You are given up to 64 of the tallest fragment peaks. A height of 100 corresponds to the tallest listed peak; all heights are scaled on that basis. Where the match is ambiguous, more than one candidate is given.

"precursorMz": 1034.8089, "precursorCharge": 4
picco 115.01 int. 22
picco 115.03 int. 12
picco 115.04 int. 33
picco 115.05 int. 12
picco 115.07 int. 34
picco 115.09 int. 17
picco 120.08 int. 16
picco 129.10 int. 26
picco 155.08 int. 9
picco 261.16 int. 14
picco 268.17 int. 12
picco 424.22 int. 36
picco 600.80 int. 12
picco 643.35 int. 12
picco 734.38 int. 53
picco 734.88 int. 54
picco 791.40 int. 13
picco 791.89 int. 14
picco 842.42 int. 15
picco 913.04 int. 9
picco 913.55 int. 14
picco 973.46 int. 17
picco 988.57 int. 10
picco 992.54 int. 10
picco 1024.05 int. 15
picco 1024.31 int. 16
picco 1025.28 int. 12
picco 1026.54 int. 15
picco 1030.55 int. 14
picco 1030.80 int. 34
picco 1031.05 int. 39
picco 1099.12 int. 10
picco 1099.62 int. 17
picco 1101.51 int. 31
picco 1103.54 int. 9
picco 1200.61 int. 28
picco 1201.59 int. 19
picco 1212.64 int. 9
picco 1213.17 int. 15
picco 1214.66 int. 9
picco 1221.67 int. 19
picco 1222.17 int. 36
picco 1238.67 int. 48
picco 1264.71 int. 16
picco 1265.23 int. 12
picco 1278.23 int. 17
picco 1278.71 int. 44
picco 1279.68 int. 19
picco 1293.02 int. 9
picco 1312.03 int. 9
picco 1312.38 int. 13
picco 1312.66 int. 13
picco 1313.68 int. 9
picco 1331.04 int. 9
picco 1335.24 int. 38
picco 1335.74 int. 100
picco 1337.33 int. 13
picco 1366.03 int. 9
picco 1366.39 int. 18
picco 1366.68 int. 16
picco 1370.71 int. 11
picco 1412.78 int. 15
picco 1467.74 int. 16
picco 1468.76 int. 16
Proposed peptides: {"FVNGLRVTTPEAISIVERTLSGTINPGLVQMFRDYGGK": "90%"}
Calculated mass: 4135.1888 Da; Bonds covered: 15 of 37; Protein: Acetylglutamate kinase (argB, B2URE3); Taxon: Akkermansia muciniphila; Measured neutral mass: 4135.206 Da
Peak assignments:
ion	m/z
imm(F)	120.08
y1-H2O	129.10
y3	261.16
PGL internal	268.17
y4	424.22
y10^2	600.80
b12^2	643.35
y13^2	734.38
y13^2 M+1	734.88
y14^2	791.40
y7	842.42
y8	973.46
b9	988.57
p-NH3^4	1030.55
p-NH3^4 M+1	1030.80
p-NH3^4 M+2	1031.05
b20^2	1099.12
b20^2 M+1	1099.62
y9	1101.51
b23-NH3^2	1213.17
b11	1214.66
b23^2	1221.67
b23^2 M+1	1222.17
b24^2	1278.23
y11	1313.68
b25^2	1335.24
b25^2 M+1	1335.74
y12	1370.71
y13	1467.74
b14-NH3	1468.76

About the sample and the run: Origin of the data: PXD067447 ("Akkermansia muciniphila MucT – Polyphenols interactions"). Species: Akkermansia muciniphila ATCC BAA-835. Cell pellets lysed by sonication in Tris buffer, proteins reduced, alkylated and trypsin digested; peptides analysed by nanoLC-MS/MS on an nLC1000 with an Orbitrap Exploris 480. Sample details: strain: MucT (ATCC BAA-835); material: cells; medium: basal medium; treatment: vehicle control; time: 21 h. The protein sample was treated with trypsin for digestion. The peptide ions were fragmented by HCD; the mass spectrometer was Orbitrap Exploris 480.